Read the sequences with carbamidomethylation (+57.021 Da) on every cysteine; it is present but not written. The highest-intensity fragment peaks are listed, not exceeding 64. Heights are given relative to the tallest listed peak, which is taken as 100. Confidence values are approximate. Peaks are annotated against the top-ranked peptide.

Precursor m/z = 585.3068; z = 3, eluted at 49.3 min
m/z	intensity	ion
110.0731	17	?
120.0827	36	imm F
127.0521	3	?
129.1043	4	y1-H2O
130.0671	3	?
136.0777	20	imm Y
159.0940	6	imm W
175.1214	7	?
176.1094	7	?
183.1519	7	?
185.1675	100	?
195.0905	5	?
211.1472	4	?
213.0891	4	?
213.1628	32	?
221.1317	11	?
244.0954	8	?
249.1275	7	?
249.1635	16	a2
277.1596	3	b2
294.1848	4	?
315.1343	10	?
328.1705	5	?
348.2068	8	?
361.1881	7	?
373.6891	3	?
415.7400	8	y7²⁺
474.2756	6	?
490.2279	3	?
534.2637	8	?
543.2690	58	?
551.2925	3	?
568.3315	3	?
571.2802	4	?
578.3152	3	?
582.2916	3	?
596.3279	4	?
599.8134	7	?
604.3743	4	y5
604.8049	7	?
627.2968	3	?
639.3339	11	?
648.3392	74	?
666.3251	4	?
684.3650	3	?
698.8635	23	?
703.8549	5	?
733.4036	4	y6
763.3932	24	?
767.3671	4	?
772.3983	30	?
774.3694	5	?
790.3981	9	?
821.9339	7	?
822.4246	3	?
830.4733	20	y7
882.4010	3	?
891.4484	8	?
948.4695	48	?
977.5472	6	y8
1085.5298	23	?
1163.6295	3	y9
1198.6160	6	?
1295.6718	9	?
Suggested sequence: YINEAWFPETDKIK
Reliability: 90%
Next best: -
PTMs: none; Molecular formula: C83H120N18O24; Calculated mass: 1752.8723 Da; Precursor mass error: +15.0 ppm; Bond coverage: 6 of 13; Measured neutral mass: 1752.899 Da; Residues whose order the peaks leave open: Y1-I2, N3-A5, T10-K14
Probable co-eluting peptide: LVFTPLHGTGQMLGER [z=3] - y1 175.1214, b2 213.1628, y3 361.1881, y4 474.2756, y7 790.3981, y8 891.4484, y9 948.4695, y10 1085.5298, y11 1198.6160, y12 1295.6718

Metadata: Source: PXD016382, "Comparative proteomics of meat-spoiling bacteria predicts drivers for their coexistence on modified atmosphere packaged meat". Recorded for this sample: material: bacterial cells; medium: meat simulation medium; time: exponential growth phase. Protease used: trypsin. Spectra were acquired by HCD fragmentation; the instrument was Q Exactive HF-X.